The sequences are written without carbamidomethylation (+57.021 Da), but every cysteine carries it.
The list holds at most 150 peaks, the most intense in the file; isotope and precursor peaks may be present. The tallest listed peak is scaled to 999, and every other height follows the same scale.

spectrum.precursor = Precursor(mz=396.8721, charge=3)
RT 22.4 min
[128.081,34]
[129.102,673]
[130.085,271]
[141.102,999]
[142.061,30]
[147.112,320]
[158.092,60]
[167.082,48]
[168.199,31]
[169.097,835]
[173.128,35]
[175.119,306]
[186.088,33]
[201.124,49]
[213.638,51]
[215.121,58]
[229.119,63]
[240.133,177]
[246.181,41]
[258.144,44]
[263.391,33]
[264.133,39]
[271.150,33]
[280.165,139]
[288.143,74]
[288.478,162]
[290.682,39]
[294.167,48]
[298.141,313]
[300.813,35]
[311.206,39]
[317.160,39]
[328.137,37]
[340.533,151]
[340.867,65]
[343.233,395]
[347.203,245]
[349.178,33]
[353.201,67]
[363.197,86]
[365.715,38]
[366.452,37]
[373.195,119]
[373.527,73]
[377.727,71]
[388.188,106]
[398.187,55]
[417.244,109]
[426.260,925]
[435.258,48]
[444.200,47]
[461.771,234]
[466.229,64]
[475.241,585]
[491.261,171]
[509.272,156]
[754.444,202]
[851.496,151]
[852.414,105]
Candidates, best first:
1. APAPAEKT(+79.97)PVK, 99%
Elemental formula: C50H86N13O18P
Calculated mass: 1187.5951 Da
Precursor mass error: -0.6 ppm
Share of listed intensity explained: 61%
Backbone bonds with an ion: 7 of 10
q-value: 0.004
Taxon: Homo sapiens
Observed mass: 1187.594 Da
Order not fixed by the main ion series: A5-T8
Annotated peaks:
147.112  y1
246.181  y2
343.233  y3
852.414  y7
475.241  y8++
317.160  y8+++
373.195  y10+++
169.097  b2
240.133  b3
129.102  y1-H2O
130.085  y1-NH3
213.638  y4-H3PO4++
754.444  y7-H3PO4
377.727  y7-H3PO4++
851.496  y8-H3PO4
466.229  y8-H2O++
461.771  y9-H3PO4++
141.102  a2
258.144  int. EK
298.141  int. PAE
373.527  y10+++ iso1

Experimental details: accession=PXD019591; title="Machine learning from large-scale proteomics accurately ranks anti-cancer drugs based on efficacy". The sample comes from Homo sapiens. The sample: material: cancer cell line. The sample was digested using trypsin. Measurements were performed with Q Exactive Plus as the instrument.